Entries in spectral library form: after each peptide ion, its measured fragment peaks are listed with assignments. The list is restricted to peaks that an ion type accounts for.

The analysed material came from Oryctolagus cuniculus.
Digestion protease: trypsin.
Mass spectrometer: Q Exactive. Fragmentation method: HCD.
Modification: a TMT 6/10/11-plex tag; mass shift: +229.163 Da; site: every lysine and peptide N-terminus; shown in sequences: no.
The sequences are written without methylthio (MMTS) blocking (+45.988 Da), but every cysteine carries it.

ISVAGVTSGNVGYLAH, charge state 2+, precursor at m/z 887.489
110.072 59 imm. H
136.076 29 imm. Y
156.077 100 y1
209.103 10 y2-H2O
227.114 37 y2
230.170 57 cleaved tag
340.198 9 y3
343.253 10 b1
360.150 7 internal-TSGN
430.286 18 b2
501.360 10 a3
529.353 12 b3
600.389 12 b4
657.412 21 b5
756.481 28 b6
857.526 10 b7
944.553 7 b8
1115.619 14 b10
1271.721 8 b12
Confidence: 99%